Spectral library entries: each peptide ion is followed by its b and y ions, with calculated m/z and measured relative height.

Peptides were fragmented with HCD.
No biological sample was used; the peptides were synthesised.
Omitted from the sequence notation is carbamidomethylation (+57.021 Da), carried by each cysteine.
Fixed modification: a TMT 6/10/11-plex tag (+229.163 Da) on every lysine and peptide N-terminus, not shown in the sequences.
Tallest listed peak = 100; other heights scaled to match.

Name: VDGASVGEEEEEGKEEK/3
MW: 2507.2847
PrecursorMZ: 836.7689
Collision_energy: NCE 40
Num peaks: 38
329.239 34 b1
376.276 34 y1
444.266 100 b2
496.313 4 y4^2
501.287 19 b3
505.318 23 y2
524.824 27 y5^2
572.324 27 b4
589.345 13 y6^2
634.361 19 y3
653.866 11 y7^2
659.356 39 b5
718.388 7 y8^2
758.425 18 b6
782.909 8 y9^2
815.446 14 b7
847.430 3 y10^2
875.941 11 y11^2
925.475 5 y12^2
937.973 3 b14^2
944.489 16 b8
968.991 6 y13^2
991.619 3 y4
1004.510 3 y14^2
1033.021 13 y15^2
1048.640 13 y5
1067.015 4 b16^2
1073.531 11 b9
1090.534 7 y16^2
1202.574 7 b10
1306.725 5 y7
1331.616 6 b11
1435.768 3 y8
1460.659 5 b12
1517.680 2 b13
1564.811 2 y9
1693.853 2 y10
1750.875 4 y11

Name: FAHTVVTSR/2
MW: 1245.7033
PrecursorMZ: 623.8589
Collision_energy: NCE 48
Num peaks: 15
175.119 67 y1
262.151 17 y2
343.695 47 b4^2
363.199 15 y3
377.239 75 b1
393.229 7 b5^2
448.276 100 b2
462.267 12 y4
561.336 11 y5
585.335 42 b3
662.383 13 y6
686.382 16 b4
785.451 4 b5
799.442 7 y7
870.479 8 y8

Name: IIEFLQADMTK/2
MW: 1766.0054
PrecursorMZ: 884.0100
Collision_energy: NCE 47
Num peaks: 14
343.254 100 b1
376.276 27 y1
456.338 39 b2
477.323 14 y2
585.381 66 b3
608.364 17 y3
723.391 5 y4
732.449 20 b4
794.428 5 y5
845.533 6 b5
922.487 2 y6
973.592 2 b6
1035.571 1 y7
1159.656 2 b8

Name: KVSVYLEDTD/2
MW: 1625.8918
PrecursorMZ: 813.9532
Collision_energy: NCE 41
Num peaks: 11
134.045 6 y1
235.092 20 y2
518.334 100 b5^2
574.876 18 b6^2
587.428 47 b1
639.397 10 b7^2
686.497 24 b2
696.911 16 b8^2
773.529 45 b3
872.597 31 b4
1035.660 16 b5